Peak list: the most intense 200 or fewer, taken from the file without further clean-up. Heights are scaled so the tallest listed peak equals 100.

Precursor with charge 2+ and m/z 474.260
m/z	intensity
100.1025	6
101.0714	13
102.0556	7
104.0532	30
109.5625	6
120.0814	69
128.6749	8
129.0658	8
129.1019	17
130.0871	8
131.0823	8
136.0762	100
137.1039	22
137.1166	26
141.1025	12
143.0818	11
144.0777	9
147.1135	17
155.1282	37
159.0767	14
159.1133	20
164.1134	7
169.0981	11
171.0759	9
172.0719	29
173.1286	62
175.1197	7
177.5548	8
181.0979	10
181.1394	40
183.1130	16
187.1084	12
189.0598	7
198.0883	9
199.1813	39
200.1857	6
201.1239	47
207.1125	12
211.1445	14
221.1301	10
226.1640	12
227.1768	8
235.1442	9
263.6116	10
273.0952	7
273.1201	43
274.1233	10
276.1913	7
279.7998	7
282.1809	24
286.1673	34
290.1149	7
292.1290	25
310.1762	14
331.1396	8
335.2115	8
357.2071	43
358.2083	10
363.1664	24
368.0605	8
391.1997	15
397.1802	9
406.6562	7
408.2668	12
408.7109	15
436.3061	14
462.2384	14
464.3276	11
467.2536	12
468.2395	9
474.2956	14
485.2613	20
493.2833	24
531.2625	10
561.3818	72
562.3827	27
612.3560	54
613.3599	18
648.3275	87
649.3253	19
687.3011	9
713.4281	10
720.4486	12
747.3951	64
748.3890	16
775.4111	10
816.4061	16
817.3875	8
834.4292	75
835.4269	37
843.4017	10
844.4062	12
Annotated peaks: y1 = 155.13, y2 = 286.17, y3 = 357.21, y4 = 485.26, y5 = 648.33, y6 = 747.40, y7 = 834.43, b2 = 201.12, y1-18 = 137.12, y4-18 = 467.25, y4-17 = 468.24, y7-18 = 816.41, y7-18^2+ = 408.71, b2-18 = 183.11, b3-18 = 282.18, a2 = 173.13, internal-YQA = 363.17, internal-VYQ = 391.20, internal-VYQA = 462.24, imm. Q = 101.07, imm. M = 104.05, imm. Y = 136.08, y3 isotope = 358.21, y5 isotope = 649.33, y7 isotope = 835.43
Suggested sequence: LSVYQAMK[Label:13C(6)15N(2)]
Probability correct: 99%
Other contenders: none found
Elemental formula: C36[13C]6H70N8[15N]2O12S | Bonds covered: 7 of 7 | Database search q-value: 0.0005 | Protein: Plectin (PLEC, Q15149) | Location: 4084-4091 | Protein's organism: Homo sapiens | Measured neutral mass: 946.505 Da | Stretches of unproven order: none

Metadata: The sample under study is from Homo sapiens. Sample details: strain: MKN-74; material: cells; health: stomach cancer; fraction: fraction 7. Protease used: trypsin. Instrument = Q Exactive; fragmentation = HCD.